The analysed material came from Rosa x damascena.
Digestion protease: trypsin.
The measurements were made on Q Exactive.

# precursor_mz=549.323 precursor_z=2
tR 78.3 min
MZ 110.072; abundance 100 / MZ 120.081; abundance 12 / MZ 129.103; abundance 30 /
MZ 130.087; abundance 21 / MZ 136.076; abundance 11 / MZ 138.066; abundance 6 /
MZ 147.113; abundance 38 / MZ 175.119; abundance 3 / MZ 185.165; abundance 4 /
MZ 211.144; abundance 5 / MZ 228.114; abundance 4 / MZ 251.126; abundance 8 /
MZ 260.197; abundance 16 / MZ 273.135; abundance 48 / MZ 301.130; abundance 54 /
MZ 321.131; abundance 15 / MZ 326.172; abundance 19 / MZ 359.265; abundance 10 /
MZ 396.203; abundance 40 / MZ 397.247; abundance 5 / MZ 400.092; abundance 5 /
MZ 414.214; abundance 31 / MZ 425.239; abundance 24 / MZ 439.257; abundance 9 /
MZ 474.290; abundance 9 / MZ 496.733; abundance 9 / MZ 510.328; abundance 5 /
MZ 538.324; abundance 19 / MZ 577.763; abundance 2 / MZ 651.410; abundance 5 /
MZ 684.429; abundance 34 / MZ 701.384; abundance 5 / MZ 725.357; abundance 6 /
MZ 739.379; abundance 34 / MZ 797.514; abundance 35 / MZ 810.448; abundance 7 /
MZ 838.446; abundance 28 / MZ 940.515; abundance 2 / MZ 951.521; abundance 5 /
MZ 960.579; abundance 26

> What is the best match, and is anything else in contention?
1. HYLPIDVIK (99%)

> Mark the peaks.
immonium H 110.072 | b(2) 301.130 | a(2) 273.135 | b(3)-H2O 396.203 | y(1) 147.113 | y(7) 797.514 | y(6) 684.429 | b(6) 739.379 | b(3) 414.214 | y(1)-H2O 129.103 | b(7) 838.446 | y(8) 960.579 | PIDV internal 425.239 | y(1)-NH3 130.087 | PID internal 326.172 | PIDVI internal 538.324 | y(2) 260.197 | immonium Y 136.076 | y(3) 359.265 | y(4) 474.290 | LPID internal 439.257 | a(7) 810.448 | LP internal 211.144

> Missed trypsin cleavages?
It has none.

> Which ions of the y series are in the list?
y1, y2, y3, y4, y6, y7 and y8.

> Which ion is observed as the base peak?
The annotation at m/z 110.072 is immonium H, which stands for the immonium ion of histidine.

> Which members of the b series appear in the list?
b2, b3, b6 and b7.